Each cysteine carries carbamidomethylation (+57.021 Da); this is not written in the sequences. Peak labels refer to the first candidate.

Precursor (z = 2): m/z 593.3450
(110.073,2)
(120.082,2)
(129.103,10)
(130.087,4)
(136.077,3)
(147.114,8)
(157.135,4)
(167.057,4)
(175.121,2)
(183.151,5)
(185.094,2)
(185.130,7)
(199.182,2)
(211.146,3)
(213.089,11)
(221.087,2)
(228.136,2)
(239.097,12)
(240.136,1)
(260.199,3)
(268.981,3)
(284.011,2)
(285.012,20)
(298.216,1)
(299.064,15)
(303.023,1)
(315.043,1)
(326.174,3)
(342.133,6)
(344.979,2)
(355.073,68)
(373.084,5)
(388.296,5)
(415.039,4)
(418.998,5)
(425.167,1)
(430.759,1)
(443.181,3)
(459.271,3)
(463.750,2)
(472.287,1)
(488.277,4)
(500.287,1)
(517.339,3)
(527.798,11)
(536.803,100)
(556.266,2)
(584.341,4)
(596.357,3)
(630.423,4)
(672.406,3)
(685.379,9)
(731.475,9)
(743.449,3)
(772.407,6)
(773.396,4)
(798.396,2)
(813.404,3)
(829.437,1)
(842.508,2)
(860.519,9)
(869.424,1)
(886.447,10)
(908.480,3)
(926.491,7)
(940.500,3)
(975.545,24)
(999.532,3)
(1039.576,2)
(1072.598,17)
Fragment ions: 536.803: y9(2+); 975.545: y8; 1072.598: y9; 527.798: y9-H2O(2+); 213.089: int PD; 129.103: y1-H2O; 860.519: y7; 731.475: y6; 147.114: y1; 926.491: b8; 342.133: int PDE; 388.296: y3; 183.151: a2; 630.423: y5; 130.087: y1-NH3; 488.277: y8(2+); 584.341: p-H2O(2+); 517.339: y4; 260.199: y2; 211.146: b2; 443.181: int PDET; 908.480: b8-H2O; 326.174: b3; 556.266: b5; 842.508: y7-H2O; 185.094: int PD-CO; 798.396: b7; 463.750: b8(2+); 1039.576: b9; 430.759: y7(2+)
Matches:
* IPDETLEKLK	almost certain, 99%
Modified residues: none | Molecular formula: C53H92N12O18 | Calculated mass: 1184.6653 Da | Precursor mass error: +8.6 ppm | Backbone bonds with an ion: 9 of 9 | Measured neutral mass: 1184.675 Da | Residues whose order the peaks leave open: none

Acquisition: Derived from Homo sapiens. The peptides result from digestion with trypsin. The data were collected using HCD fragmentation.